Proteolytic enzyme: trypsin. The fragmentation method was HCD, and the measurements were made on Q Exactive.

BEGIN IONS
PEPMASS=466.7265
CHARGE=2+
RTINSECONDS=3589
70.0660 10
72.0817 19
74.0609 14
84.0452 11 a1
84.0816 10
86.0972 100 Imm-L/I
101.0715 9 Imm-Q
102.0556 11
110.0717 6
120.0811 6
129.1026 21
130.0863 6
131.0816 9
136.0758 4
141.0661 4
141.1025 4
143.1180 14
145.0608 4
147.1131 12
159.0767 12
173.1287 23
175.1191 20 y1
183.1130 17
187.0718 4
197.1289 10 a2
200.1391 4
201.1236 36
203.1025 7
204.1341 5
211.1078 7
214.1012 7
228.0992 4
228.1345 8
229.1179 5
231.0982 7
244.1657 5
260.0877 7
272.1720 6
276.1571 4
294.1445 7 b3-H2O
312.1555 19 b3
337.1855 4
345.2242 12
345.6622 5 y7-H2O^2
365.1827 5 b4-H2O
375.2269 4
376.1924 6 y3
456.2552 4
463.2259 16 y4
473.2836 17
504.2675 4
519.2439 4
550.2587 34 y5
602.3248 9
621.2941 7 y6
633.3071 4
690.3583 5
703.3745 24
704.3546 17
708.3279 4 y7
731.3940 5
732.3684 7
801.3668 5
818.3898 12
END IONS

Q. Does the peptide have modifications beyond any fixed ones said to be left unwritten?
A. Yes. What should be reported: cyclisation to pyroglutamate on the N-terminus.

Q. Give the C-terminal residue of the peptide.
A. That is arginine (R).

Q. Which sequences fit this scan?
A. {"[-17.0265]-QISASSSNR": "95%"}

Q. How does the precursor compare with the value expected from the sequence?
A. Calc. m/z 466.7252, error +2.7 ppm.

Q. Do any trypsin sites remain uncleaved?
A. Count: 0.